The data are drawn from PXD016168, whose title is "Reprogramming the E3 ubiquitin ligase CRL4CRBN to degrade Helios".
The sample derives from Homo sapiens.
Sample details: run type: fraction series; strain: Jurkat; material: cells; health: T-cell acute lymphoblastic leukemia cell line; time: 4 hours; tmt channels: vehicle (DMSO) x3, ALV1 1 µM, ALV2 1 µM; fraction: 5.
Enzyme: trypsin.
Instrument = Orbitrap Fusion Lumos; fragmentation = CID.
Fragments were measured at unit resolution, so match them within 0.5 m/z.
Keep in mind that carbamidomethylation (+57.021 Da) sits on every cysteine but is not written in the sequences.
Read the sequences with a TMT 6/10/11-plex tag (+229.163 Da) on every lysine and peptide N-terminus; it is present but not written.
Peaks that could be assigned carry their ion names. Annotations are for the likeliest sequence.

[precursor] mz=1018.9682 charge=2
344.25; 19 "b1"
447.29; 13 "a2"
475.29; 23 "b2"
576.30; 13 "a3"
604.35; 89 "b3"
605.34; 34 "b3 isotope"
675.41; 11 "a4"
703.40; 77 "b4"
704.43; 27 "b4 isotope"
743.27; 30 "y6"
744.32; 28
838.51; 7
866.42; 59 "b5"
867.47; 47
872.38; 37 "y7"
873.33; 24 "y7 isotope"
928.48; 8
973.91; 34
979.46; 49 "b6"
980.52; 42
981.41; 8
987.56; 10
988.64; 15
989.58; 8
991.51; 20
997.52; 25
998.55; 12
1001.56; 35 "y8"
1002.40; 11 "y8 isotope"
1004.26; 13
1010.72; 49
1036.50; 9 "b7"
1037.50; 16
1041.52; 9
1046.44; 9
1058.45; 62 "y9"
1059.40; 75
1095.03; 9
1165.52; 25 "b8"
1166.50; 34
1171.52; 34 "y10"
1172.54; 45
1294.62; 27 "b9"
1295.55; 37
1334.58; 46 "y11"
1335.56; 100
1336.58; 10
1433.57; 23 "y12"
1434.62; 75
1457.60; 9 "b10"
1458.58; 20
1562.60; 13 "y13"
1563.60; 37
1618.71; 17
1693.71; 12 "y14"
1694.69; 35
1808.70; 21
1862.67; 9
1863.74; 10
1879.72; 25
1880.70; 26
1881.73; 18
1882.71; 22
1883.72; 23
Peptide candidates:
  NMEVYLGEEYCGTSR [0.99]
Modified residues: only the fixed ones
Molecular formula: C83[13C]4H134N21[15N]O30S2
Cleavages seen: 10 of 14
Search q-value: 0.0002
Protein match: ATPase PAAT (PAAT, Q9H8K7)
Position in protein: 98-112
Order not fixed by the main ion series: C11-R15